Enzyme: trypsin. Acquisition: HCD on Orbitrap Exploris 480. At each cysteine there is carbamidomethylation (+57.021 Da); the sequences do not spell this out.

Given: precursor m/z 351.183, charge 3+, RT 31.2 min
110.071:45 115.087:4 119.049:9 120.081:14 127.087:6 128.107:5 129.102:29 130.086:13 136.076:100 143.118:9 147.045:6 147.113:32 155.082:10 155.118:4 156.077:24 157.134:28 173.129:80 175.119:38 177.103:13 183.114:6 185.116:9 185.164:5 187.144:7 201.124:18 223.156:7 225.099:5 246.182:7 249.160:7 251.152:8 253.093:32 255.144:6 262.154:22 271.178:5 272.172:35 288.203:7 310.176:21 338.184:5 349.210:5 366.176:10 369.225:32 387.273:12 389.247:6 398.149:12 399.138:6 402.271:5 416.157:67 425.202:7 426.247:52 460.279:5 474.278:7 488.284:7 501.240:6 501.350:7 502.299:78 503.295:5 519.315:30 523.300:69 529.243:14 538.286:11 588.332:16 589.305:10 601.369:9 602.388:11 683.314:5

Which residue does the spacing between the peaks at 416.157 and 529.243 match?
A gap of 113.086 fits leucine or isoleucine (L/I), residue mass 113.084.

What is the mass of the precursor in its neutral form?
1050.527 Da, which is the difference m/z − 1.00728 multiplied by 3.

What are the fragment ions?
175.119 y1 +R | 272.172 y2 +P | 369.225 y3 +P | 185.116 y3++ | 426.247 y4 +G | 523.300 y5 +P | 262.154 y5++ | 416.157 b3 +YDH | 529.243 b4 +I | 683.314 b6 +PG | 255.144 y2-NH3 | 398.149 b3-H2O | 127.087 PG-CO internal | 155.082 PG internal | 223.156 HI-CO internal | 225.099 DH-CO internal | 251.152 HI internal | 253.093 DH internal | 366.176 DHI internal | 110.071 Imm-H | 136.076 Imm-Y

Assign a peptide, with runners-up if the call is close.
YDHIPGPPR (prob. 99%)

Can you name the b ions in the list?
b3, b4 and b6.